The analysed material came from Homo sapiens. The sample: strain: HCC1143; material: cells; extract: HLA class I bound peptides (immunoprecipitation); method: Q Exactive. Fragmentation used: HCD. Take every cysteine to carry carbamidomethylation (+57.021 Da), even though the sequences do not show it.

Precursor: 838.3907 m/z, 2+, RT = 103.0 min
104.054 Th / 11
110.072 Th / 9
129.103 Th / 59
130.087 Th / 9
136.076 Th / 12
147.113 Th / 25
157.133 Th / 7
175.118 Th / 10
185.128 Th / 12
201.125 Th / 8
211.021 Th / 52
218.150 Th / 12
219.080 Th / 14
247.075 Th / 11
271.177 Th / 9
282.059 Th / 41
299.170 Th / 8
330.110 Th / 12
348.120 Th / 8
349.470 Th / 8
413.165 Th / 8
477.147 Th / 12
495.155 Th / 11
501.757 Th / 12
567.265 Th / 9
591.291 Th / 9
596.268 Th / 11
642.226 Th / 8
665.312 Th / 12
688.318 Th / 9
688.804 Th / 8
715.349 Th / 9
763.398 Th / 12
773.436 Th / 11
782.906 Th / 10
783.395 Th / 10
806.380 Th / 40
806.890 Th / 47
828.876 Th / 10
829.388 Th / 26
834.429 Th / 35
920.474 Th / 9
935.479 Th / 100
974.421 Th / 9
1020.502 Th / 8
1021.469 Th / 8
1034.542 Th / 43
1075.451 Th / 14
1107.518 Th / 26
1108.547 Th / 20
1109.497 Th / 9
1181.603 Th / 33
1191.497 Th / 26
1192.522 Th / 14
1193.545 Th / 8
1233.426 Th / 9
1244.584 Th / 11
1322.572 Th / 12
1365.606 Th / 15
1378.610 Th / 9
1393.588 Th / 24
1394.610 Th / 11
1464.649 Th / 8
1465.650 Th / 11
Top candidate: DMTM[+15.9949]FVTASKDNTAK 99%
Modifications: oxidation on M4
Elemental formula: C69H114N18O26S2
Calculated monoisotopic mass: 1674.7593 Da
Backbone bonds with an ion: 9 of 14
Source protein: Eukaryotic translation initiation factor 3 subunit I (EIF3I, Q13347)
Neutral mass: 1674.767 Da
Residues whose order the peaks leave open: D1-M2, S9-T13
Fragment assignments: 104.054 imm(M), 129.103 y1-18, 130.087 y1-17, 147.113 y1, 201.125 y2-17, 218.150 y2, 219.080 a2, 247.075 b2, 330.110 b3-18, 348.120 b3, 477.147 b4-18, 495.155 b4, 642.226 b5, 715.349 y13^2, 763.398 y7, 829.388 p-18^2, 834.429 y8, 935.479 y9, 1034.542 y10, 1181.603 y11